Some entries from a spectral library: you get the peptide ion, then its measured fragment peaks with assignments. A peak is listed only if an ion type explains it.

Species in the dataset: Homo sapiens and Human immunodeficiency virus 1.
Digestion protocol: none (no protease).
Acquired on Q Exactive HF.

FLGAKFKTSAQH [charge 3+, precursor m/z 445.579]
110.071/0.225 H immonium
120.081/1.000 F immonium
156.076/0.371 y1
233.164/0.501 a2
257.160/0.041 internal GAK
261.159/0.071 b2
404.228/0.083 internal GAKF
442.204/0.040 y4
543.251/0.091 y5
671.345/0.077 y6
818.414/0.102 y7
946.508/0.059 y8
1056.556/0.089 y10-H2O
1074.566/0.787 y10
1187.650/0.258 y11
Posterior probability: 0.99

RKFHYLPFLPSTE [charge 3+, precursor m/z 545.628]
120.081/0.245 F immonium
130.050/0.090 y1-H2O
136.075/0.332 Y immonium
148.060/0.303 y1
157.097/0.031 internal PS-CO
185.092/0.058 internal PS
217.133/0.064 internal PF-CO
231.098/0.167 y2-H2O
245.128/0.129 internal PF
249.108/0.246 y2
358.212/0.077 internal LPF
415.182/0.033 y4-H2O
433.193/0.178 y4
455.266/0.028 internal PFLP
569.330/0.028 b4
704.398/0.032 a5
732.393/0.078 b5
817.482/0.207 a6
845.477/0.514 b6
942.530/0.087 b7
1061.601/0.212 a8
1089.599/0.739 b8
1174.686/0.328 a9
1202.682/1.000 b9
1299.733/0.051 b10
1368.756/0.087 b11-H2O
1386.762/0.030 b11
Posterior probability: 0.99

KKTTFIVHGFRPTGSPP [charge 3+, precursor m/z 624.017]
129.102/0.330 b2²⁺
157.097/0.022 internal SP-CO
185.092/0.032 internal SP
213.123/0.634 y2
240.170/0.027 b2-NH3
257.197/0.056 b2
332.160/0.029 internal TTF-H2O
350.170/0.030 internal TTF
463.253/0.030 internal TTFI
606.360/0.029 b5
691.448/0.032 a6
711.376/0.029 y7
719.443/0.069 b6
818.511/0.099 b7
858.445/0.051 y8
915.466/0.380 y9
927.574/0.036 a8
955.571/0.109 b8
1052.523/0.398 y10
1151.593/0.125 y11
1264.668/0.019 y12
1315.756/0.053 b11
1411.735/0.037 y13
1552.860/0.019 b14-H2O
1570.880/0.064 b14
1613.833/0.281 y15
1629.914/0.025 a15
1639.901/1.000 b15-H2O
1657.912/0.981 b15
1723.929/0.044 y16-H2O
1726.970/0.047 a16
1741.934/0.282 y16
1754.963/0.070 b16
1870.027/0.466 p
Posterior probability: 0.99

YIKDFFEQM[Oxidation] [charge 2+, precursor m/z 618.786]
86.095/0.339 L/I immonium
88.039/0.075 D immonium
101.071/0.259 Q immonium
102.055/0.220 E immonium
120.081/0.817 F immonium
136.076/1.000 Y immonium
166.053/0.544 y1
249.160/0.690 a2
276.101/0.198 y2-H2O
277.085/0.340 y2-NH3
277.155/0.099 b2
294.112/0.136 y2
391.198/0.043 internal KDF
405.144/0.047 y3-H2O
410.171/0.045 internal DFF
520.275/0.074 b4
538.266/0.113 internal KDFF
667.344/0.043 b5
814.411/0.048 b6
896.412/0.042 y7-CH4SO
943.385/0.046 y7-NH3
943.455/0.071 b7
960.414/0.210 y7
Posterior probability: 0.99

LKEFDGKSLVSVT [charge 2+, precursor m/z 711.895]
120.065/0.134 y1
120.081/0.119 F immonium
159.113/0.454 internal VS-CO
187.107/0.587 internal VS
201.123/0.189 y2-H2O
219.133/0.209 y2
242.186/0.638 b2
288.155/0.130 y3-H2O
306.165/0.077 y3
371.228/0.478 b3
518.296/0.077 b4
633.322/0.419 b5
790.464/0.215 y8
818.439/0.172 b7
990.559/0.087 a9
1018.555/0.306 b9
1052.560/0.177 y10
1089.627/0.233 a10
1099.612/0.164 b10-H2O
1117.623/0.912 b10
1163.593/0.095 y11-H2O
1176.659/0.216 a11
1181.602/0.418 y11
1186.643/0.469 b11-H2O
1204.655/0.826 b11
1275.727/0.729 a12
1285.712/0.374 b12-H2O
1303.723/0.628 b12
1309.697/0.249 y12
1422.779/1.000 p
Posterior probability: 0.99